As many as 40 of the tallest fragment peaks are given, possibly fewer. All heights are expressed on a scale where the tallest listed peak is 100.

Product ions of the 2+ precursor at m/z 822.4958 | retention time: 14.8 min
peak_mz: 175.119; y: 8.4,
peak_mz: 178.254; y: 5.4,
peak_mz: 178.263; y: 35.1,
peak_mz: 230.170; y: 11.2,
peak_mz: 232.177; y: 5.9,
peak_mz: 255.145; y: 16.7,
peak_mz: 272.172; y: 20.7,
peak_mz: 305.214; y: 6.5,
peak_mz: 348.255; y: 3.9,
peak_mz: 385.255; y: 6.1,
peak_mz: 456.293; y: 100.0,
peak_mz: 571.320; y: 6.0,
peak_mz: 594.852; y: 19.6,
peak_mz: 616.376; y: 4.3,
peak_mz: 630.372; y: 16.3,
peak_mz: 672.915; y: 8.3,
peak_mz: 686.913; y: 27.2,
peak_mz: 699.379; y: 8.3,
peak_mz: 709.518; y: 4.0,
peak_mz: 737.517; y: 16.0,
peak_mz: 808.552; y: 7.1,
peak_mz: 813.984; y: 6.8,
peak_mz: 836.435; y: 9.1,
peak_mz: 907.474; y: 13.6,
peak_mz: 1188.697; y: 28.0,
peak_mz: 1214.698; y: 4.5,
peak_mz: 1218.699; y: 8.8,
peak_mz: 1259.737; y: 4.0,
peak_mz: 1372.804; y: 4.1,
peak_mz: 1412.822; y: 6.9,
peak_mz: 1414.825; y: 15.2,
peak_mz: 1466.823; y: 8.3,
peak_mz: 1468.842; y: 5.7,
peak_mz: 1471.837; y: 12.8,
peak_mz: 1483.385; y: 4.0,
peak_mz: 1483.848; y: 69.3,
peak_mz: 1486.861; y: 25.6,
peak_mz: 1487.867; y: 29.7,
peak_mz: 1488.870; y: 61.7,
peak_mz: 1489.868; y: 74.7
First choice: (tmtpro)-K(tmtpro)AHQDALPR
Match confidence: 99%
Mods: a TMTpro tag on the N-terminus and a TMTpro tag on K1; Molecular formula: C60[13C]14H124N18[15N]4O19; Calculated monoisotopic mass: 1642.9764 Da; Mass error: +0.4 ppm; Matched intensity: 44%; Bond coverage: 8 of 8; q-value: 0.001; Source protein: Carnitine O-acetyltransferase (Crat, P47934); Protein positions: 29-37; Precursor neutral mass: 1642.977 Da; Termini: one end was not made by the enzyme; Order not shown by the fragments: none
Assigned peaks: [(175.119, "y1"), (255.145, "y2-NH3"), (272.172, "y2"), (305.214, "whole tag"), (385.255, "y3"), (456.293, "y4"), (571.320, "y5"), (594.852, "b5 2+"), (630.372, "b6 2+"), (686.913, "b7 2+"), (699.379, "y6"), (709.518, "a1"), (737.517, "b1"), (808.552, "b2"), (813.984, "precursor-NH3 2+"), (836.435, "y7"), (907.474, "y8"), (1188.697, "b5"), (1259.737, "b6")]

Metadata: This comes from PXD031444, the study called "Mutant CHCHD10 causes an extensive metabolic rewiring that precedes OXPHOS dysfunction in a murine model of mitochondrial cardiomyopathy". The sample was prepared from Mus musculus. Sample conditions: material: heart. Enzyme: trypsin. Fragmentation was carried out by HCD, with Orbitrap Fusion Lumos as the instrument.